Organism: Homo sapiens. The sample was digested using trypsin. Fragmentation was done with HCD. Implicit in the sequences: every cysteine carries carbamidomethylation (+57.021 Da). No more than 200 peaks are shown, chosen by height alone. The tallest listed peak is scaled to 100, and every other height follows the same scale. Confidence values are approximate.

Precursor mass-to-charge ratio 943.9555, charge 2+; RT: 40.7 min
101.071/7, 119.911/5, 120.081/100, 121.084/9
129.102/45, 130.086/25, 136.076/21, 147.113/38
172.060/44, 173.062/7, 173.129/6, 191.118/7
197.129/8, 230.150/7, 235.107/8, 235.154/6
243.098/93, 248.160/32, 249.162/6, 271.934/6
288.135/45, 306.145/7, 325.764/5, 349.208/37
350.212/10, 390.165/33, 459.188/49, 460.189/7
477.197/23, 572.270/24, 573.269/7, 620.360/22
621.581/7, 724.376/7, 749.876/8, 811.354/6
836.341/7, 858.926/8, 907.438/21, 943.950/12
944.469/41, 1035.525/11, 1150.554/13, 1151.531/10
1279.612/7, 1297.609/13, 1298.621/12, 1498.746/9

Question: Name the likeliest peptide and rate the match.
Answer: {"(ac)-EAFSLFDKDGDGTITTK": "99%"}

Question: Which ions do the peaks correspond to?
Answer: immonium F 120.08 | immonium F isotope 121.08 | y1-18 129.10 | y1-17 130.09 | y1 147.11 | b1 172.06 | b1 isotope 173.06 | y2-18 230.15 | int. FS 235.11 | b2 243.10 | y2 248.16 | y2 isotope 249.16 | int. AFS-18 288.14 | int. AFS 306.15 | y3 349.21 | y3 isotope 350.21 | b3 390.17 | b4-18 459.19 | b4-18 isotope 460.19 | b4 477.20 | b5-18 572.27 | b5-18 isotope 573.27 | y6 620.36 | y9 907.44 | precursor(2+) 943.95 | y10 1035.53 | y11 1150.55 | y12-18 1279.61

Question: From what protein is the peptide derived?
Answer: Calmodulin-1 (CALM1, P0DP23), residues 15 to 31 (shared; other genes: 2).